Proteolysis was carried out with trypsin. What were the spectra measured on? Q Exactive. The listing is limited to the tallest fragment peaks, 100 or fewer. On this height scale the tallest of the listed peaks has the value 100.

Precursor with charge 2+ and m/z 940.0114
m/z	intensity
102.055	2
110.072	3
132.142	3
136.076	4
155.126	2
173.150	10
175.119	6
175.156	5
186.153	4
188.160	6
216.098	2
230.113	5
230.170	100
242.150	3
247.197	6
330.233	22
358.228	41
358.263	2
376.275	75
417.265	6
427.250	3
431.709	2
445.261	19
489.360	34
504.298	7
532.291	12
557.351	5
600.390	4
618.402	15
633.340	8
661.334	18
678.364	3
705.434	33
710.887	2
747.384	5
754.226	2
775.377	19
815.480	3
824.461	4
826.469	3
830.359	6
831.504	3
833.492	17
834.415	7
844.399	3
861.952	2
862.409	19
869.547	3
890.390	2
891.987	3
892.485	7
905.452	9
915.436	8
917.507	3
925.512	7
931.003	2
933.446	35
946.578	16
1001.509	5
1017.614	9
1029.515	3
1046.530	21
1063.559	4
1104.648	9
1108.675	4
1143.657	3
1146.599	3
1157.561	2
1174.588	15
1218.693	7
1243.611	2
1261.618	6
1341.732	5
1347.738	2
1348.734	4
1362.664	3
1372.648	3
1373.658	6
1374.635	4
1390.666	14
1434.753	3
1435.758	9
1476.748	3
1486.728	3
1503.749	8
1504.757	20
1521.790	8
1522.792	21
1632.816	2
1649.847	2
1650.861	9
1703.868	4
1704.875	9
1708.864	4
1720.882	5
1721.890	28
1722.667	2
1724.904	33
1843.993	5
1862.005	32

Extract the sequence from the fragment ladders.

The precursor ion at m/z 940.0114 carries charge 2+, so its neutral mass is 1878.008 Da.

With water plus a proton (19.018) as the starting point, the y ladder from the C-terminus reads:
y1 376.275: +357.257 = K(+229.16)
y2 489.360: +113.085 = L/I
y3 618.402: +129.042 = E
y4 705.434: +87.032 = S
y5 833.492: +128.058 = Q
y6 946.578: +113.086 = L/I
y7 1017.614: +71.036 = A
y8 1104.648: +87.034 = S
y9 1218.693: +114.045 = N
y10 1347.738: +129.045 = E
y11 1434.753: +87.015 = S
y12 1521.790: +87.037 = S
Delta (MH+ - last y): 357.23 = Q with the terminal +229.16

b ions read from the N-terminal end; the starting point is a proton (1.007):
b1 358.228: +357.221 = Q with the terminal +229.16
b2 445.261: +87.033 = S
b3 532.291: +87.030 = S
b4 661.334: +129.043 = E
b5 775.377: +114.043 = N
b6 862.409: +87.032 = S
b7 933.446: +71.037 = A
b8 1046.530: +113.084 = L/I
b9 1174.588: +128.058 = Q
b10 1261.618: +87.030 = S
b11 1390.666: +129.048 = E
b12 1503.749: +113.083 = L/I
Gap between the last b ion and the whole peptide (MH+, less water): 357.26 = K(+229.16)

The peptide comes out as [TMT6plex]-QSSENSALQSEIK[TMT6plex], calculated mass 1878.010 Da. The ladders do not distinguish L from I.

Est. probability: 0.99
Matched peaks: 102.055 -> immonium E; 216.098 -> int. QS; 230.170 -> intact tag; 242.150 -> int. LQ; 330.233 -> a1; 358.228 -> b1; 358.263 -> y1-18; 376.275 -> y1; 417.265 -> a2; 427.250 -> b2-18; 445.261 -> b2; 489.360 -> y2; 504.298 -> a3; 532.291 -> b3; 600.390 -> y3-18; 618.402 -> y3; 633.340 -> a4; 661.334 -> b4; 705.434 -> y4; 747.384 -> a5; 775.377 -> b5; 815.480 -> y5-18; 833.492 -> y5; 834.415 -> a6; 844.399 -> b6-18; 862.409 -> b6; 905.452 -> a7; 915.436 -> b7-18; 931.003 -> precursor-18(2+); 933.446 -> b7; 946.578 -> y6; 1017.614 -> y7; 1046.530 -> b8; 1104.648 -> y8; 1146.599 -> a9; 1157.561 -> b9-17; 1174.588 -> b9; 1218.693 -> y9; 1243.611 -> b10-18; 1261.618 -> b10; 1347.738 -> y10; 1362.664 -> a11; 1372.648 -> b11-18; 1390.666 -> b11; 1434.753 -> y11; 1486.728 -> b12-17; 1503.749 -> b12; 1504.757 -> y12-17; 1521.790 -> y12